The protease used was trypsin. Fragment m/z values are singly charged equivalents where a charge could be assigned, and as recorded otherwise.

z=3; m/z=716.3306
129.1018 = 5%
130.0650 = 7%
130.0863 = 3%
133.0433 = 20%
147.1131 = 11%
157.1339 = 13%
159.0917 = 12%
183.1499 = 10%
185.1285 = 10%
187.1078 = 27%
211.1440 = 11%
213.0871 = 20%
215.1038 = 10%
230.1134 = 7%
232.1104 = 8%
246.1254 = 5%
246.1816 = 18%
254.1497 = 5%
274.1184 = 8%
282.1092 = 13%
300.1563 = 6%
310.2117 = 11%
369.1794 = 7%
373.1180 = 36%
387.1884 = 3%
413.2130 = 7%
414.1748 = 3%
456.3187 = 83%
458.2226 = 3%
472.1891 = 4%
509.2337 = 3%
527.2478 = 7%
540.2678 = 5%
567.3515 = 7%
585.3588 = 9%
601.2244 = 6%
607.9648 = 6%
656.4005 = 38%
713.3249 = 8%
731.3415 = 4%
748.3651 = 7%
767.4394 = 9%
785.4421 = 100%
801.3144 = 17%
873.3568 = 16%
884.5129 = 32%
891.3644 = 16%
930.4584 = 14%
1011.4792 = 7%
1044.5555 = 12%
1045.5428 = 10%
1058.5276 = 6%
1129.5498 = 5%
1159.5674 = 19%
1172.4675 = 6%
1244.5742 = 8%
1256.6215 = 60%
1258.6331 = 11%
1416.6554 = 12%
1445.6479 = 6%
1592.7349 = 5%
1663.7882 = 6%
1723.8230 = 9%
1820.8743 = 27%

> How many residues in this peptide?
It contains 19 residues.

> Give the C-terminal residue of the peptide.
Lysine, i.e. K.

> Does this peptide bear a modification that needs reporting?
Yep: carbamidomethylation on C8 and carbamidomethylation on C11.

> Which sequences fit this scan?
LADGTSWC[Carbamidomethyl]PDC[Carbamidomethyl]VEAEPIVK
Reliability: 99%
Other contenders: none in contention

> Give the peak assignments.
y1-H2O = 129.10, y1-NH3 = 130.09, C(cam) immonium = 133.04, y1 = 147.11, a2 = 157.13, W immonium = 159.09, internal PI-CO = 183.15, b2 = 185.13, internal PI = 211.14, internal PD = 213.09, internal SW-CO = 246.13, y2 = 246.18, internal SW = 274.12, b3 = 300.16, internal PIV = 310.21, internal C[Carbamidomethyl]PD = 373.12, y4 = 456.32, b5 = 458.22, internal PDC[Carbamidomethyl]V = 472.19, b6-H2O = 527.25, y5-H2O = 567.35, y5 = 585.36, y6 = 656.40, b7-H2O = 713.32, b7 = 731.34, y7-H2O = 767.44, y7 = 785.44, b8-H2O = 873.36, y8 = 884.51, b8 = 891.36, y10 = 1159.57, y11 = 1256.62, y12 = 1416.66

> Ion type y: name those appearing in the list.
y1, y2, y4, y5, y6, y7, y8, y10, y11 and y12.

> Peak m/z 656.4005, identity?
The peak at m/z 656.4005 comes from y6, that is, the last 6 residues (AEPIVK), charge 1+.